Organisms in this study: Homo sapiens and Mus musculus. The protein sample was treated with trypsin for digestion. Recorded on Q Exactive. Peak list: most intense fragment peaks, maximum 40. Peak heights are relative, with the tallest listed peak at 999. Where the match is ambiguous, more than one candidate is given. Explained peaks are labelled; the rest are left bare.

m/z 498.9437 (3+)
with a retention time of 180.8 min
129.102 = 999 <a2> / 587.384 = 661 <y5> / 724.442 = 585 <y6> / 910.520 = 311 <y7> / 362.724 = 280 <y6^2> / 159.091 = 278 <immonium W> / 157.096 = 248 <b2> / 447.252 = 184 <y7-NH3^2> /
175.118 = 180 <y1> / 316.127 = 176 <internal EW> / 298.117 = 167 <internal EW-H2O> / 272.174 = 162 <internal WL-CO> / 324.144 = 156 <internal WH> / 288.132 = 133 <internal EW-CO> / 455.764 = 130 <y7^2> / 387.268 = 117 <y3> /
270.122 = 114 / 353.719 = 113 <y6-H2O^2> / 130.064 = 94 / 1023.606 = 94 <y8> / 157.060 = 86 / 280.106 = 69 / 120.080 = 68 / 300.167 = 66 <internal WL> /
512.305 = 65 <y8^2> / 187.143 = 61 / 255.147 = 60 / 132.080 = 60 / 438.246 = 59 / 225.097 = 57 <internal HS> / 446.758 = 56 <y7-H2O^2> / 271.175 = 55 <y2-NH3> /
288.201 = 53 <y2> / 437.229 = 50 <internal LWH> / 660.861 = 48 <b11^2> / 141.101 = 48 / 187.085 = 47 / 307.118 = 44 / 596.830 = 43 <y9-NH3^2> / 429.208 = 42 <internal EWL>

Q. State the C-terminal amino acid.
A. Arginine, R.

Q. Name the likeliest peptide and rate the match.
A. GVEWLWHSIVIR, 0.99

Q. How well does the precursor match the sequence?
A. The error is -3.4 ppm relative to the theoretical m/z of 498.9454.

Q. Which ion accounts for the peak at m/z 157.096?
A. The peak at m/z 157.096 is the ion b2, which here means the first 2 residues (GV), charge 1+.

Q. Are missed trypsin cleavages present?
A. No, none.

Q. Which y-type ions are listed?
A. y1, y2, y3, y5, y6, y7 and y8.